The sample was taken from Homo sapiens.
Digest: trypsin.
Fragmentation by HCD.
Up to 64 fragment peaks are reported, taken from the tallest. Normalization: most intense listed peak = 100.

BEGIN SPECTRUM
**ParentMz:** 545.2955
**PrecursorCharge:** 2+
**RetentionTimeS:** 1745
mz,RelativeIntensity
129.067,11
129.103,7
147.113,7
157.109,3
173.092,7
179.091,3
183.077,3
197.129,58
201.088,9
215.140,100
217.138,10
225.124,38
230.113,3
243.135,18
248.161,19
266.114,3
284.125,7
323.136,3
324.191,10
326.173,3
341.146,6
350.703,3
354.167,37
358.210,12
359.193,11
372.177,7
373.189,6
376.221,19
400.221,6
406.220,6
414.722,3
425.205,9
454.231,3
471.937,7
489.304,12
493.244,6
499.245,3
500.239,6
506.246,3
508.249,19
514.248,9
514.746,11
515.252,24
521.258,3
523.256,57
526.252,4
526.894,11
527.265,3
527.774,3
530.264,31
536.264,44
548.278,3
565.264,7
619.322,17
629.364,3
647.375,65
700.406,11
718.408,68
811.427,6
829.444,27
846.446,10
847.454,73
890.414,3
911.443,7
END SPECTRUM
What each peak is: 147.113 = y1, 248.161 = y2, 376.221 = y3, 489.304 = y4, 647.375 = y6, 324.191 = y6 2+, 718.408 = y7, 847.454 = y8, 243.135 = b2, 372.177 = b3, 129.103 = y1-H2O, 358.210 = y3-H2O, 359.193 = y3-NH3, 629.364 = y6-H2O, 700.406 = y7-H2O, 350.703 = y7-H2O 2+, 829.444 = y8-H2O, 225.124 = b2-H2O, 354.167 = b3-H2O, 425.205 = b4-H2O, 526.252 = b5-H2O, 215.140 = a2, 173.092 = int AT, 183.077 = int EA-H2O, 201.088 = int EA, 230.113 = int QT, 400.221 = int TGLQ
Peptide call: EIEATGLQTK
Estimated probability: 0.99
Mods: none; Theoretical neutral mass: 1088.5714 Da; Mass error: +4.7 ppm; Bonds covered: 7 of 9; Protein match: Centromere-associated protein E (CENPE, Q02224); Species: Homo sapiens; Measured neutral mass: 1088.576 Da